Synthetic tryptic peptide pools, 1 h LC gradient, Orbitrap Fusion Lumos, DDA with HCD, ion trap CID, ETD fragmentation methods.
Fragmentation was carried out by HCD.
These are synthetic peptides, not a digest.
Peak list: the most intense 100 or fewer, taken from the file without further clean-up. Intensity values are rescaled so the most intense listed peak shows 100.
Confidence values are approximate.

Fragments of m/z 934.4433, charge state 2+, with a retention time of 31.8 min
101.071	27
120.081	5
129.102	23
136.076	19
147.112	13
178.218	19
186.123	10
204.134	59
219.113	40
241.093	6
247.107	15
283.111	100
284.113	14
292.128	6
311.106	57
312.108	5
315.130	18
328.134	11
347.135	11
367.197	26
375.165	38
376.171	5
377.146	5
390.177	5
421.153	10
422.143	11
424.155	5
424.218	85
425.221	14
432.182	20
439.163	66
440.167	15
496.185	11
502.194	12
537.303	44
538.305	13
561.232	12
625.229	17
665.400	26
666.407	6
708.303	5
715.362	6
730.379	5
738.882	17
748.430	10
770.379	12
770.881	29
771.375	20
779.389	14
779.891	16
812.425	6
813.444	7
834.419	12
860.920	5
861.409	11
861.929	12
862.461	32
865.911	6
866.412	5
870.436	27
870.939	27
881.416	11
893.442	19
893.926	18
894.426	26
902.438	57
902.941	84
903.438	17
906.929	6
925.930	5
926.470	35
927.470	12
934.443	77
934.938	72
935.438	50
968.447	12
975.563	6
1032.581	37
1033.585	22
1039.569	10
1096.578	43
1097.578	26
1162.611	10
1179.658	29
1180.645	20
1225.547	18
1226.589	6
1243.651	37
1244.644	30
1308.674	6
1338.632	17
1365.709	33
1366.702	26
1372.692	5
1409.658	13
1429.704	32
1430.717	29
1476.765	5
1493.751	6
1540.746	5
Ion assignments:
ion	m/z
y1 +K	147.112
y2 +G	204.134
y3 +Y	367.197
y4 +G	424.218
y5 +L	537.303
y6 +K	665.400
y7 +M[Oxidation]	812.425
y8 +N	926.470
y9 +L	1039.569
y10 +G	1096.578
y11 +F	1243.651
y12 +E	1372.692
y13 +G	1429.704
y13^2	715.362
y14^2 +Q	779.389
y15^2 +Y	860.920
b2 +M[Oxidation]Y	311.106
b3 +Q	439.163
b4 +G	496.185
b5 +E	625.229
y1-18	129.102
y2-18	186.123
y7-64	748.430
y9-64	975.563
y10-64	1032.581
y11-64	1179.658
y13-64	1365.709
y14-17	1540.746
y14-18^2	770.379
y14-17^2	770.881
b2-64	247.107
b3-64	375.165
b3-18	421.153
b3-17	422.143
b4-64	432.182
b5-64	561.232
b6-64	708.303
a2	283.111
prec-64^2	902.438
prec^2	934.443
internal YQ	292.128
internal QGE	315.130
internal NM[Oxidation]K	390.177
Imm-Q	101.071
Imm-F	120.081
Imm-Y	136.076
a2 isotope	284.113
b2 isotope	312.108
b3-64 isotope	376.171
y4 isotope	425.221
b3 isotope	440.167
y5 isotope	538.305
y6 isotope	666.407
y14-17^2 isotope	771.375
y14^2 isotope	779.891
prec-64^2 isotope	902.941
prec-64^2 2nd isotope	903.438
y8 isotope	927.470
prec^2 isotope	934.938
prec^2 2nd isotope	935.438
y10-64 isotope	1033.585
y10 isotope	1097.578
y11-64 isotope	1180.645
y11 isotope	1244.644
y13-64 isotope	1366.702
y13 isotope	1430.717
Peptide matches:
  M[Oxidation]YQGEFGLNM[Oxidation]KLGYGK (prob. 99%)
Chemical formula: C83H126N20O25S2
Theoretical neutral mass: 1866.8644 Da
Explained intensity: 79%
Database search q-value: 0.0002
Order not shown by the fragments: none
Probable second peptide in the scan: TMNLAIEQSSQAYEQR (2+), giving b3 347.135, y7 881.416, y8 968.447, y10 1225.547, y11 1338.632, y12 1409.658